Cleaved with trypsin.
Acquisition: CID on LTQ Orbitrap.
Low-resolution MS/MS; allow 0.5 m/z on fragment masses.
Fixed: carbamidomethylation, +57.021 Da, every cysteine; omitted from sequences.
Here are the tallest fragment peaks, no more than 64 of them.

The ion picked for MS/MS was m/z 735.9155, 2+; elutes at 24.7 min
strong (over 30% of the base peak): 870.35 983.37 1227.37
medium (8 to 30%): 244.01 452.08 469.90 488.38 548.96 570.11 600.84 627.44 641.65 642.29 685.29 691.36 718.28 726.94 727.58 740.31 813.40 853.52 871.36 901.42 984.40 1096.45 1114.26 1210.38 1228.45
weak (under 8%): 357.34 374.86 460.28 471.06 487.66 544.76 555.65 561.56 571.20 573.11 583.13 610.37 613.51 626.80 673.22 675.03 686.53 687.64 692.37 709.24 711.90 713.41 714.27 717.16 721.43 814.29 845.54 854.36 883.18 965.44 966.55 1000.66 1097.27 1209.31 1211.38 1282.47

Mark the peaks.
| m/z | ion |
|---|---|
| 244.01 | y2 +PK |
| 570.11 | y5 +VNL |
| 685.29 | y6 +D |
| 813.40 | y7 +K |
| 870.35 | y8 +G |
| 983.37 | y9 +I |
| 1282.47 | y12 +GEI |
| 641.65 | y12^2 |
| 374.86 | b4 |
| 901.42 | b9 |
| 1114.26 | b11 +VN |
| 1227.37 | b12 +L |
| 965.44 | y9-H2O |
| 966.55 | y9-NH3 |
| 469.90 | b5-H2O |
| 583.13 | b6-H2O |
| 883.18 | b9-H2O |
| 1210.38 | b12-NH3 |
| 573.11 | a6 |
| 1096.45 | y10 or b11-H2O |
| 726.94 | precursor-H2O^2 |
| 727.58 | precursor-NH3^2 |
| 571.20 | y5+i |
| 814.29 | y7+i |
| 871.36 | y8+i |
| 984.40 | y9+i |
| 1211.38 | b12-NH3+i |
| 1228.45 | b12+i |

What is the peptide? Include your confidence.
1. STGEIIGKDVNLPK [confident]

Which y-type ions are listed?
y2, y5, y6, y7, y8, y9 and y12.

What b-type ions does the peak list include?
b4, b9, b11 and b12.

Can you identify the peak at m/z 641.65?
The peak at m/z 641.65 is the ion y12^2, which here means the last 12 residues (GEIIGKDVNLPK), charge 2+.

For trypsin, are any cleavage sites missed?
Missed cleavage count: 1; located after K8.